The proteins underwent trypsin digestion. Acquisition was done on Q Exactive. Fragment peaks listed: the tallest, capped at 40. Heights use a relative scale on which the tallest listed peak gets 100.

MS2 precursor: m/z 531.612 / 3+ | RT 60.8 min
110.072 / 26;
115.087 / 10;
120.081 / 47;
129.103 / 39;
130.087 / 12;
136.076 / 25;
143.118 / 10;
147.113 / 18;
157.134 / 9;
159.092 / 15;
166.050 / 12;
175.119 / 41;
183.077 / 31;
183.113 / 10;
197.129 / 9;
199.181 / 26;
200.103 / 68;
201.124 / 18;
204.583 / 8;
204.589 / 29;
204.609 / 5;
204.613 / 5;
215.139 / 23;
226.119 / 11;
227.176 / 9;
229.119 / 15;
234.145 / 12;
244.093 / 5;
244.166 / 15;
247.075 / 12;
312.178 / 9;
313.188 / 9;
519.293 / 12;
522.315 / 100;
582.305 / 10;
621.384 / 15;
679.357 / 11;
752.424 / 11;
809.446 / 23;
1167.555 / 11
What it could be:
* AQILDDQGMVPLHR, 0.99
Mods: none
Theoretical neutral mass: 1591.8141 Da
Bond coverage: 9 of 13
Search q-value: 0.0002
Neutral mass: 1591.814 Da
Residues whose order the peaks leave open: A1-Q2, D5-Q7, P11-L12
What each peak is: 110.07 H immonium, 175.12 y(1), 183.08 b(2)-NH3, 197.13 internal-VP, 199.18 internal-IL-CO, 200.10 b(2), 201.12 internal-LD-CO, 227.18 internal-IL, 229.12 internal-LD, 244.09 internal-DQ, 312.18 y(2), 313.19 b(3), 522.32 y(4), 621.38 y(5), 752.42 y(6), 809.45 y(7), 1167.56 y(10)